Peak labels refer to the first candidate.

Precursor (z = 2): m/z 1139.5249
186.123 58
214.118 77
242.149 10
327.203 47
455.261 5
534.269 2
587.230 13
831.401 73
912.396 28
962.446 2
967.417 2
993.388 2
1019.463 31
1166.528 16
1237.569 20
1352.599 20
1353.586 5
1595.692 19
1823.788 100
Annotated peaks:
| m/z | ion |
|---|---|
| 534.269 | y5 |
| 831.401 | y8 |
| 962.446 | y9 |
| 1019.463 | y10 |
| 1166.528 | y11 |
| 1237.569 | y12 |
| 1352.599 | y13 |
| 1595.692 | y15 |
| 1823.788 | y17 |
| 912.396 | y17(2+) |
| 214.118 | b2 |
| 327.203 | b3 |
| 455.261 | b4 |
| 967.417 | y18-H2O(2+) |
| 186.123 | a2 |
| 242.149 | internal-LQ |
| 587.230 | internal-PMGWD |
Interpretation: NVLQPMGWDAFGMPAENAAMK (prob. 0.99)
Mods: none; Formula: C100H152N26O29S3; Monoisotopic mass: 2277.0381 Da; Precursor mass error: -1.2 ppm; Backbone bonds with an ion: 11 of 20; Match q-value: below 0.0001; Neutral mass: 2277.035 Da

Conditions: Species: Pseudomonas putida KT2440. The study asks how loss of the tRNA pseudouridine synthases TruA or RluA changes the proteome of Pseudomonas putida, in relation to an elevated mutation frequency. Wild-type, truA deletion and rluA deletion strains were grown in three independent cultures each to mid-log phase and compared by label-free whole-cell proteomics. Sample conditions: strain: PaW85 (KT2440 isogenic); material: whole cells; genotype: truA deletion; medium: M9 glucose + casamino acids; time: mid-log phase. Proteolysis was carried out with trypsin. Spectra from LTQ Orbitrap XL.